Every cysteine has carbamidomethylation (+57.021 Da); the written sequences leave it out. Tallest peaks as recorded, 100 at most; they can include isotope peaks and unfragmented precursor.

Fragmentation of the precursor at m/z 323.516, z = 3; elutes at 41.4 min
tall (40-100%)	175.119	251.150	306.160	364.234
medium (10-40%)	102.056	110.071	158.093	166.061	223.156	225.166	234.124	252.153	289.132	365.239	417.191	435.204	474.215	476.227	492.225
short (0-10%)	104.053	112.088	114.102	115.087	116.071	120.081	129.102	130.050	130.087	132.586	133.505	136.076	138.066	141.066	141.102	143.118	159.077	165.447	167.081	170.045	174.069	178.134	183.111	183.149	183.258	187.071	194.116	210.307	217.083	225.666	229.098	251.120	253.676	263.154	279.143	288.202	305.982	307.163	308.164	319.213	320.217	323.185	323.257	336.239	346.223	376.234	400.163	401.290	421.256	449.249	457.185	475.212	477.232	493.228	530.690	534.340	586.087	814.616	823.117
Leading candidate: IHILGEMR - 99%
Mods: none; Elemental formula: C42H73N13O11S; Calculated monoisotopic mass: 967.5273 Da; Explained intensity: 69%; Protein: Polyribonucleotide nucleotidyltransferase (pnp, Q18BI4); Position in protein: 533-540; Species: Clostridioides difficile; Residues whose order the peaks leave open: I1-H2
Fragment annotation:
immonium E 102.06
immonium M 104.05
immonium H 110.07
immonium R-NH3 112.09
y1-NH3 158.09
int(GE-CO) 159.08
y1 175.12
int(GE) 187.07
a2 223.16
b2 251.15
b2 isotope 252.15
y2-NH3 289.13
y2 306.16
y2 isotope 307.16
y2 2nd isotope 308.16
a3 336.24
b3-H2O 346.22
b3 364.23
b3 isotope 365.24
y3-H2O 417.19
int(HILG) 421.26
y3 435.20
y4-H2O 474.22
y4 492.23
y4 isotope 493.23
b5 534.34

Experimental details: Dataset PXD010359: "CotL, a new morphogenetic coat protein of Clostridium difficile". This one is from Clostridioides difficile 630. Recorded for this sample: strain: 630; material: spores; extract: total spore proteins, urea 8 M. The proteins had been digested by trypsin. The instrument in this experiment was Q Exactive HF; ions were fragmented by HCD.